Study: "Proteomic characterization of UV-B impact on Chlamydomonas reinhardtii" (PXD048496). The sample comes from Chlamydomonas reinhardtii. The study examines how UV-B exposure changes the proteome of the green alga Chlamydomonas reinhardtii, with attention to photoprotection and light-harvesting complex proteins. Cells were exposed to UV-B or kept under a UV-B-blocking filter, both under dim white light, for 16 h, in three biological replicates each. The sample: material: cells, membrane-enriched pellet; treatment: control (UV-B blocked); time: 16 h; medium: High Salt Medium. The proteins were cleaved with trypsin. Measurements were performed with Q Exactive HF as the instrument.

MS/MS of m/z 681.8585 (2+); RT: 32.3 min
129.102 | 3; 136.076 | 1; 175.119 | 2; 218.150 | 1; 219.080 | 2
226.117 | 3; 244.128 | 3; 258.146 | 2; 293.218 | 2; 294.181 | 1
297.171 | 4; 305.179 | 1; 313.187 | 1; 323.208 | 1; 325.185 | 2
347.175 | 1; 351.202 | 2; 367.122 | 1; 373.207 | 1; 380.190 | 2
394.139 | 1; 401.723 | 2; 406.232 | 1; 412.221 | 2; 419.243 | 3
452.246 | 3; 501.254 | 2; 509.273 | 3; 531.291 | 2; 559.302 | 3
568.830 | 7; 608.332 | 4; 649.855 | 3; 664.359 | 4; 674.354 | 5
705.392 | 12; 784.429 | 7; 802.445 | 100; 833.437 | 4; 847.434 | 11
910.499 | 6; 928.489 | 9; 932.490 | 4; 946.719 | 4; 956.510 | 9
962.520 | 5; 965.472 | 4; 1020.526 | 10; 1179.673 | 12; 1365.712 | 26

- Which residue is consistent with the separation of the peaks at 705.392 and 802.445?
  Gap 97.053: proline (P), residue mass 97.053.

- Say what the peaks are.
  129.102 → a(2)
219.080 → internal AM(+15.99)
226.117 → b(3)-H2O
244.128 → b(3)
258.146 → internal SVA
294.181 → y(2)
325.185 → b(4)-H2O
351.202 → internal PPGV
401.723 → y(8)^2
412.221 → internal PGVSA
452.246 → y(4)
509.273 → internal PPGVSA
608.332 → y(6)
649.855 → precursor-CH4SO^2
705.392 → y(7)
784.429 → y(8)-H2O
802.445 → y(8)
1020.526 → y(10)

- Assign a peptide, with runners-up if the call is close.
  GVSVAM(+15.99)PPGVSAFK, high, 99%

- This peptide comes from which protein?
  MI domain-containing protein (CHLRE_09g415800v5, A0A2K3DG12), residues 449 to 462.

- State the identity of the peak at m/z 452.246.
  Assignment for m/z 452.246: y(4), i.e. the last 4 residues (SAFK), charge 1+.